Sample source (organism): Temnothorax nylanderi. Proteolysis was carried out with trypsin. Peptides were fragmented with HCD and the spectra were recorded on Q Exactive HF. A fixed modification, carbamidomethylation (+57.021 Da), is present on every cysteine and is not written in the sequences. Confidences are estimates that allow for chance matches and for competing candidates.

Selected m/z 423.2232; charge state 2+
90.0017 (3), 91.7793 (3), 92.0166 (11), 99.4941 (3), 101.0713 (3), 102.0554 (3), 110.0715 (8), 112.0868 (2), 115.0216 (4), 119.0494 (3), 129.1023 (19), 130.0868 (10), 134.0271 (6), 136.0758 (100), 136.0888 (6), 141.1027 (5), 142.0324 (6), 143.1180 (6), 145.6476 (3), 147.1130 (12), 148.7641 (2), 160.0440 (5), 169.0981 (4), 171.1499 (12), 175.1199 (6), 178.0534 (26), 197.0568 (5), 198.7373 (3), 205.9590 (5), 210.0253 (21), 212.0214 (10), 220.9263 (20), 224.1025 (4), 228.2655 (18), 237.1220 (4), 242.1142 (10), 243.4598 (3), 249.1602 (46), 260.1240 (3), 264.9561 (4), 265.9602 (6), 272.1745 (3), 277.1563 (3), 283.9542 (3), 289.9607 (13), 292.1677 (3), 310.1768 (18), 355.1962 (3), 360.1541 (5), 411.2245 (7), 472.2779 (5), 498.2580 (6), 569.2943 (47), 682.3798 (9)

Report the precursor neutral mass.
844.432 Da = 2 × (m/z − 1.00728).

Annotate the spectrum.
136.0758: immonium Y; 569.2943: y5; 249.1602: a2; 129.1023: y1-18; 310.1768: y2; 147.1130: y1; 242.1142: AST-18 internal; 130.0868: y1-17; 682.3798: y6; 411.2245: y3; 498.2580: y4; 260.1240: AST internal; 292.1677: y2-18; 277.1563: b2

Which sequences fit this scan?
YIASTYK [0.99]

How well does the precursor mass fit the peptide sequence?
The mass error is -1.4 ppm, as the calculated m/z is 423.2238.